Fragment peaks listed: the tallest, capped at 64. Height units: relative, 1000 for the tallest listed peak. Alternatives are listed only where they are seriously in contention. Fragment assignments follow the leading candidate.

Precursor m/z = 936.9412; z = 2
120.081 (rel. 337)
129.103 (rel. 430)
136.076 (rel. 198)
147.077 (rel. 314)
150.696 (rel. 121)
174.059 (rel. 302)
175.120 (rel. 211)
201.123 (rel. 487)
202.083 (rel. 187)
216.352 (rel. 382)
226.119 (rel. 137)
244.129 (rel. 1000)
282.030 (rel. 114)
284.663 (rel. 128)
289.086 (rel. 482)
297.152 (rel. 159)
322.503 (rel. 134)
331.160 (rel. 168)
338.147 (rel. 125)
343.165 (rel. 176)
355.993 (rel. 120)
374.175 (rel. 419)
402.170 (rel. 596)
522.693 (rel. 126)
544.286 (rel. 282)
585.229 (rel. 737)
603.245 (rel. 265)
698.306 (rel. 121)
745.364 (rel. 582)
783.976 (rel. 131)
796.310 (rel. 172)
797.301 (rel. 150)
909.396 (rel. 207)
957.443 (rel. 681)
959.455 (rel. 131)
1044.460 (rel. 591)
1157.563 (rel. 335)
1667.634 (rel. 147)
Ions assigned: 175.120 y1 +R | 544.286 y5 | 745.364 y7 +SN | 957.443 y9 +PD | 1157.563 y11 +LS | 174.059 b1 +(+42.01)-M | 289.086 b2 +D | 402.170 b3 +I | 603.245 b5 +NS | 374.175 a3 | 201.123 SL internal | 202.083 NS internal | 226.119 PQ internal | 343.165 DIN internal
ID: (+42.01)-MDINSLLSPDSNPQSGR
Chance of being right: 99%
Modified residues: acetylation on the N-terminus; Molecular formula: C76H125N23O30S; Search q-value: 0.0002; Stretches of unproven order: N4-S5, L7-S8, P9-D10, S11-N12, P13-G16

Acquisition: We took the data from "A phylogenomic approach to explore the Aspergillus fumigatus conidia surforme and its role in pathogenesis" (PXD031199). Sample conditions: material: conidial surface peptides (trypsin shaving); medium: potato dextrose agar. Enzyme: trypsin. Tandem mass spectra were obtained on Q Exactive HF.